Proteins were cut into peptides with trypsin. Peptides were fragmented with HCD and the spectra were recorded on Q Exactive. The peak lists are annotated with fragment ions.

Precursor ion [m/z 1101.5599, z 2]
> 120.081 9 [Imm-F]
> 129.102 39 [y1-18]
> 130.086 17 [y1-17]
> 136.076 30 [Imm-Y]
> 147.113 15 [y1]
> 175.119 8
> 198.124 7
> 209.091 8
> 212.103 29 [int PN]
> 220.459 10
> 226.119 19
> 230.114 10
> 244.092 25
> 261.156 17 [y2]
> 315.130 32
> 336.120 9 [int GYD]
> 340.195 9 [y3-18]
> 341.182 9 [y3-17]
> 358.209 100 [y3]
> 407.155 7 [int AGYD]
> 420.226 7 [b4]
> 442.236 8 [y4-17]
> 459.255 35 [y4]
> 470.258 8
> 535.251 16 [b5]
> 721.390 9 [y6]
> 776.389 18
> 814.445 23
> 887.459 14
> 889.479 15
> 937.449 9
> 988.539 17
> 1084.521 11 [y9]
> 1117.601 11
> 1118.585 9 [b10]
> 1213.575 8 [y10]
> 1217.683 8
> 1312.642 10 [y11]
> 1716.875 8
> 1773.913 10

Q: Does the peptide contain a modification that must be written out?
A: The answer is no.

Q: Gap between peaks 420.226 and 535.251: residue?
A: Peak-to-peak difference 115.025; matches aspartate (D), residue mass 115.027.

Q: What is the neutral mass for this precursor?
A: The expression (m/z − 1.00728) × 2 evaluates to 2201.105 Da.

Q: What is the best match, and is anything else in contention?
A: KAGYDLEIVEFTDYVTPNK
P(correct): 0.90

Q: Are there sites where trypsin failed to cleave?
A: After K1; 1 in total.

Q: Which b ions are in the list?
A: b4, b5 and b10.

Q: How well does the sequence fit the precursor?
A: Expected m/z 1101.5519; deviation +7.3 ppm.